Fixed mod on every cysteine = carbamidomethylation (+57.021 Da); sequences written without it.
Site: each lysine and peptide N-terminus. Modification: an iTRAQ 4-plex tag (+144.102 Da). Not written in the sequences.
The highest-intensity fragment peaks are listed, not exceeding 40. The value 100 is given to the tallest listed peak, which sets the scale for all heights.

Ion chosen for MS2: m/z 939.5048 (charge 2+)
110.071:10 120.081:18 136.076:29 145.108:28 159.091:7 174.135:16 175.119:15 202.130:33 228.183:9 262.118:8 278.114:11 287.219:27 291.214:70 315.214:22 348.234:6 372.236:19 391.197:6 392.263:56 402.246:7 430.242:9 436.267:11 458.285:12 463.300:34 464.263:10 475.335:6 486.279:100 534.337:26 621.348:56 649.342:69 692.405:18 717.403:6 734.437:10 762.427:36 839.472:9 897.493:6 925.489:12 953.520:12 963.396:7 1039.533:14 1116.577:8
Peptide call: GLGNYLYNFASAATK [0.99]
Modifications: only the fixed ones; Molecular formula: C81[13C]6H132N20[15N]2O24; Calculated monoisotopic mass: 1876.9927 Da; Error: +1.3 ppm; Cleavages seen: 13 of 14; Species: Mus musculus; Precursor neutral mass: 1876.995 Da; Order taken from the database: A10-S11
Identified fragments: 120.081: immonium F; 136.076: immonium Y; 145.108: intact tag; 174.135: a1; 202.130: b1; 262.118: internal-NF; 278.114: internal-NY; 287.219: a2; 291.214: y1; 315.214: b2; 372.236: b3; 391.197: internal-NYL; 392.263: y2; 458.285: a4; 463.300: y3; 486.279: b4; 534.337: y4; 621.348: a5; 649.342: b5; 692.405: y6; 762.427: b6; 839.472: y7; 897.493: a7; 925.489: b7; 953.520: y8; 1039.533: b8; 1116.577: y9

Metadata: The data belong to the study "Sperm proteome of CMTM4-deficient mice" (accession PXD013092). Biological source: Mus musculus. Proteins were digested with trypsin. Acquisition was done on Q Exactive.